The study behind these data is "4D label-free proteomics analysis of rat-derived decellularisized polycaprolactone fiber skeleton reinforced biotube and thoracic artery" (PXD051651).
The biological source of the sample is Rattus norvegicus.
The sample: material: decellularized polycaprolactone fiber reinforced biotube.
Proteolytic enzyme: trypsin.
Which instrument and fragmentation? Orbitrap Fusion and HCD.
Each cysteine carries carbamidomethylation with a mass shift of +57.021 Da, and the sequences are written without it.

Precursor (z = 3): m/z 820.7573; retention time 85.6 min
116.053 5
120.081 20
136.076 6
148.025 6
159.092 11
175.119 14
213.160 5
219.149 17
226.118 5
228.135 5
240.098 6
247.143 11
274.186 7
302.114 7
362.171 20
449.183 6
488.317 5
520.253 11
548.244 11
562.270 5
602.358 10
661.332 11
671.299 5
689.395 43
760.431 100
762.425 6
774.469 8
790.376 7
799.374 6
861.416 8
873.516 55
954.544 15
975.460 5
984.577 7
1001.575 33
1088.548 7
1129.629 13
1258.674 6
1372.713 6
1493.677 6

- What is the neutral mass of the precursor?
  Using (m/z − 1.00728) × 3, the mass is 2459.250 Da.

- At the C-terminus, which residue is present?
  Arginine (R)

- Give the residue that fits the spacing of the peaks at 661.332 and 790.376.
  Delta = 129.044; match: glutamate (E) (residue mass 129.043).

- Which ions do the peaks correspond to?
  immonium F	120.08
immonium W	159.09
y_1	175.12
internal-LV	213.16
a_2	219.15
internal-NL	228.14
b_2	247.14
y_2	274.19
internal-DW	302.11
b_3	362.17
internal-FDW	449.18
y_4	488.32
a_4	520.25
b_4	548.24
internal-FDWI	562.27
y_5	602.36
b_5	661.33
y_6	689.40
y_7	760.43
b_6	790.38
b_7	861.42
y_8	873.52
b_8	975.46
y_9	1001.58
b_9	1088.55
y_10	1129.63
y_11	1258.67
y_12	1372.71

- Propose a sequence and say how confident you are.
  VFDWIEANLNEQQIASNTLVR (99%)

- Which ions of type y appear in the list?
  y1, y2, y4, y5, y6, y7, y8, y9, y10, y11 and y12.